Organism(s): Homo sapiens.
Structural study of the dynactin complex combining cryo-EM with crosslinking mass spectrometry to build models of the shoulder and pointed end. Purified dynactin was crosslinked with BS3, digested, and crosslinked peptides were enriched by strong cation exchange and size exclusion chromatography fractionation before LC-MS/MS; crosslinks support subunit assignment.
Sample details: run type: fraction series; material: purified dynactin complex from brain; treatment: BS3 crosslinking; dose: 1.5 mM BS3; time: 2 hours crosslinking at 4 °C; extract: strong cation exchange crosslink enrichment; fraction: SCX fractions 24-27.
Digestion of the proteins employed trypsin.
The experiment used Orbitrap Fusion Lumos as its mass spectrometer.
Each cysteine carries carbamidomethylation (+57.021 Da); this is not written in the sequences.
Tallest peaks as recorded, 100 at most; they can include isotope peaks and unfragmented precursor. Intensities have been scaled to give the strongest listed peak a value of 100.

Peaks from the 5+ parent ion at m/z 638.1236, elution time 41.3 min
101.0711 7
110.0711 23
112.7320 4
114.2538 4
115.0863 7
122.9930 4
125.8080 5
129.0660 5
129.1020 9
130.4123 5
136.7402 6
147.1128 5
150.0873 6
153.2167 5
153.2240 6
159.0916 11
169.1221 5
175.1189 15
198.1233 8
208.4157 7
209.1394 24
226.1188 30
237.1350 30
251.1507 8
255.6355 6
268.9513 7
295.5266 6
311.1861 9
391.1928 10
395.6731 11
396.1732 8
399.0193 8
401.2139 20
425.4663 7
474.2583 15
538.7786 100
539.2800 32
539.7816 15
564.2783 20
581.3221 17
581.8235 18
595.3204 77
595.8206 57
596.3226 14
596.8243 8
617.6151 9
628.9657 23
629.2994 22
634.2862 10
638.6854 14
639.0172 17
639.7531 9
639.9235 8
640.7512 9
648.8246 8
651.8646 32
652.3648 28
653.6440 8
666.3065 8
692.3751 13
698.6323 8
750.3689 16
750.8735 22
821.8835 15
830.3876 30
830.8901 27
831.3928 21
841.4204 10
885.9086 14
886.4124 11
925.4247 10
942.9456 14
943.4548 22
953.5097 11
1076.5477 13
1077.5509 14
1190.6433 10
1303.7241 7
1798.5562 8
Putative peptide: HVGPTRVEAELLPQCWEQINHKYPER 0.90
Chemical formula: C141H216N42O41S
Calculated mass: 3185.5829 Da
Precursor mass error: -0.4 ppm
Share of listed intensity explained: 71%
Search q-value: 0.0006
Protein's organism: Homo sapiens
Order not fixed by the main ion series: H1-V2, G3-A9, P13-Q14, W16-H21, P24-E25
Identified fragments:
b10²⁺	538.7786
b11²⁺	595.3204
b11²⁺ 13C	595.8206
b12²⁺	651.8646
b10²⁺ 13C	539.2800
int(PQ)	226.1188
b2	237.1350
y12²⁺	830.3876
b12²⁺ 13C	652.3648
y12²⁺ 13C	830.8901
a2	209.1394
imm. H	110.0711
y14³⁺	628.9657
y14²⁺ 13C	943.4548
y14³⁺ 13C	629.2994
y11²⁺ 13C	750.8735
y12²⁺ 13C2	831.3928
y3	401.2139
y4	564.2783
y11²⁺	750.3689
b9²⁺	474.2583
b10²⁺ 13C2	539.7816
y1	175.1189
y12-NH3²⁺	821.8835
y14²⁺	942.9456
b10 13C	1077.5509
b11²⁺ 13C2	596.3226
y13-NH3²⁺	885.9086
b10	1076.5477
y5	692.3751
imm. W	159.0916
y13-NH3²⁺ 13C	886.4124
y10-NH3²⁺	648.8246
b11²⁺ 13C3	596.8243
int(PQ-CO)	198.1233
imm. Q	101.0711